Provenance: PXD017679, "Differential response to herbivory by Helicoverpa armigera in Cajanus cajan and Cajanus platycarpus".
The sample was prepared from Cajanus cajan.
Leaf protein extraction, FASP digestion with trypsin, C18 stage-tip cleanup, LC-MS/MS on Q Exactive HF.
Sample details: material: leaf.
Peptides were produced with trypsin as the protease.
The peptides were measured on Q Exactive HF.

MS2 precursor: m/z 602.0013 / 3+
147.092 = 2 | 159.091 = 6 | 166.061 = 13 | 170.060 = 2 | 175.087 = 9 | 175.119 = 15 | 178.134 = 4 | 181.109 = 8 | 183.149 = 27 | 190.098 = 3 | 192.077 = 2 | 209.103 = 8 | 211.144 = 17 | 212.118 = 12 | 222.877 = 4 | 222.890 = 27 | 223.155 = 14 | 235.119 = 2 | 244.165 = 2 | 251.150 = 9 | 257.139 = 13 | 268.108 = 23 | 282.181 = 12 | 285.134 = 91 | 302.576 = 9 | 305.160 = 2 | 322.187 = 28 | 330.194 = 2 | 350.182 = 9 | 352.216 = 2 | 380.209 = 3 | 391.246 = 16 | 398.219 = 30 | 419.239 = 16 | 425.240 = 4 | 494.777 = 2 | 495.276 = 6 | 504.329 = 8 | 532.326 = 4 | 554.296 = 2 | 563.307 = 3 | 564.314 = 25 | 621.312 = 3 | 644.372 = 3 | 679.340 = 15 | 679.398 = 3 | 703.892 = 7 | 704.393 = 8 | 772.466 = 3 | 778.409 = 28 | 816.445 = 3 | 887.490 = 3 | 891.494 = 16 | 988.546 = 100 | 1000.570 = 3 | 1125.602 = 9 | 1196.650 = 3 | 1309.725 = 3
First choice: FHIPLAHPLVDLEFR
P(correct): 99%
PTMs: none; Molecular formula: C87H130N22O20; Error: -0.6 ppm; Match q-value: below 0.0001; Species: Cajanus cajan; Neutral mass: 1802.982 Da
Marked peaks: {"y8": 988.546, "b2": 285.134, "b3": 398.219, "y6": 778.409, "y2": 322.187, "int IP-CO": 183.149, "y4": 564.314, "int IP": 211.144, "int PLAH": 419.239, "y7": 891.494, "y5": 679.340, "y1": 175.119, "int HI-CO": 223.155, "a2": 257.139, "int PLA": 282.181, "y9": 1125.602, "int HI": 251.150, "int AH": 209.103, "int AH-CO": 181.109, "y12++ isotope": 704.393, "y12++": 703.892, "b4": 495.276, "int PLVD": 425.240, "y10": 1196.650, "y11": 1309.725, "y9++": 563.307, "b3-H2O": 380.209, "b6": 679.398, "b7": 816.445, "y8++": 494.777, "y2-NH3": 305.160, "y9-H2O++": 554.296, "int HP": 235.119}